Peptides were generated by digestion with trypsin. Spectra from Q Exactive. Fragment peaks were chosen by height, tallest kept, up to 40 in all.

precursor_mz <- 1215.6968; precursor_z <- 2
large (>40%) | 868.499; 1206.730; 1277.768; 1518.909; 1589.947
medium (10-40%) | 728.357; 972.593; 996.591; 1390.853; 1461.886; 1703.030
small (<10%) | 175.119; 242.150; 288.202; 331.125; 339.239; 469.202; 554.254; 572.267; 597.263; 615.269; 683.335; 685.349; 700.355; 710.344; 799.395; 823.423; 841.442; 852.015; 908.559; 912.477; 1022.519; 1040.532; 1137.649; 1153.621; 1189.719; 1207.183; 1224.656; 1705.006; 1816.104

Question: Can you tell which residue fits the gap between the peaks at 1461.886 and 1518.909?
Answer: Measured gap 57.023 versus residue mass 57.021: a match to glycine (G).

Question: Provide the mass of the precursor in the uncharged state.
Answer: The calculation (m/z − 1.00728) × 2 returns 2429.379 Da.

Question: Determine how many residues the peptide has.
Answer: It contains 25 residues.

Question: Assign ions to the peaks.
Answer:
y1 +R: 175.119
y2 +L: 288.202
y8: 868.499
y9 +K: 996.591
y11 +PI: 1206.730
y12 +A: 1277.768
y13 +L: 1390.853
y14 +A: 1461.886
y15 +G: 1518.909
y16 +A: 1589.947
y17 +I: 1703.030
y17 2+: 852.015
y18 +L: 1816.104
y18 2+: 908.559
y19 2+ +Q: 972.593
y23 2+: 1137.649
b7: 615.269
b8 +L: 728.357
b9 +I: 841.442
b10 +A: 912.477
b12 +GA: 1040.532
b13 +L: 1153.621
b14 +A: 1224.656
b6-H2O: 469.202
b7-H2O: 597.263
b8-H2O: 710.344
b9-H2O: 823.423
b12-H2O: 1022.519
p-NH3 2+: 1207.183
int. QL: 242.150
int. SAGD: 331.125
int. PIK: 339.239

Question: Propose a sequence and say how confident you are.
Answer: GVSAGDQLIAGALAPIKPGNALQLR
Confidence: 99%

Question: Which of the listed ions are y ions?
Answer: y1, y2, y8, y9, y11, y12, y13, y14, y15, y16, y17, y18, y19 and y23.